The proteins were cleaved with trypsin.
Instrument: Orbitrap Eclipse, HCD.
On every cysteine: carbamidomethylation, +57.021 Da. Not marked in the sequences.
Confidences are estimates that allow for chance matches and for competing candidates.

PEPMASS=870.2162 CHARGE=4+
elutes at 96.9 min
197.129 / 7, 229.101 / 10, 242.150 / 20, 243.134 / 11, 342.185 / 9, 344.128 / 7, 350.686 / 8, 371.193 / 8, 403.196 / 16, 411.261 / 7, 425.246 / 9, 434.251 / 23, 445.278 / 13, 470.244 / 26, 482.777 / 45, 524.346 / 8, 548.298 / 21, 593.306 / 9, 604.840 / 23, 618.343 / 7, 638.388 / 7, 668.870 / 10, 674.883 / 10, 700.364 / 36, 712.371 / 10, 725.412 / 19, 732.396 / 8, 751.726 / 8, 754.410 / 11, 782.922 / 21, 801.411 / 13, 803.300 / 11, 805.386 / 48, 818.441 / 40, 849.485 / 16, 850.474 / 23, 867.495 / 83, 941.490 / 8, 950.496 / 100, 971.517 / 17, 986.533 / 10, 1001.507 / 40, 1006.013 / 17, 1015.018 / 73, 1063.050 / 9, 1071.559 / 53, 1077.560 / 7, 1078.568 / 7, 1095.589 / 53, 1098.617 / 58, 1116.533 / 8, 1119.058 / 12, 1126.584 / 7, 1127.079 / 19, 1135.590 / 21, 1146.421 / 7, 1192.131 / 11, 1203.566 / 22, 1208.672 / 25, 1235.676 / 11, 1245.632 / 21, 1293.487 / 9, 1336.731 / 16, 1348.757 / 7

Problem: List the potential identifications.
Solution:
* IPSLLNTQPMLQLEYTATDLHPEALKDVQAK | 85%
* PISLLNTQPMLQLEYTATDLHPEALKDVQAK | 15%
The peaks leave doubt about the order of one residue pair.

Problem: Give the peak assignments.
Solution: 445.278 is y4, 1098.617 is y10, 1235.676 is y11 +H, 618.343 is y11^2+, 1348.757 is y12 +L, 674.883 is y12^2+, 732.396 is y13^2+ +D, 782.922 is y14^2+ +T, 818.441 is y15^2+ +A, 950.496 is y17^2+ +YT, 1015.018 is y18^2+ +E, 1071.559 is y19^2+ +L, 1135.590 is y20^2+ +Q, 1192.131 is y21^2+ +L, 411.261 is b4, 524.346 is b5 +L, 638.388 is b6 +N, 867.495 is b8 +TQ, 1095.589 is b10 +PM, 1208.672 is b11 +L, 1336.731 is b12 +Q, 941.490 is y17-H2O^2+, 1006.013 is y18-H2O^2+, 1063.050 is y19-NH3^2+, 1126.584 is y20-H2O^2+, 1127.079 is y20-NH3^2+, 849.485 is b8-H2O, 850.474 is b8-NH3, 1078.568 is b10-NH3, 229.101 is int(PM), 242.150 is int(LQ), 243.134 is int(LE), 342.185 is int(PML), 371.193 is int(QLE), 470.244 is int(QPML), 712.371 is int(PMLQLE)
Likely interfering peptide: TCDSPQNPMDFISDPVPDSSFPR, charge 3, m/z 870.38; its peaks: 593.306 is y5, 803.300 is b7, 805.386 is y7, 1001.507 is y9, 1116.533 is y10, 1146.421 is b10, 1203.566 is y11, 1293.487 is b11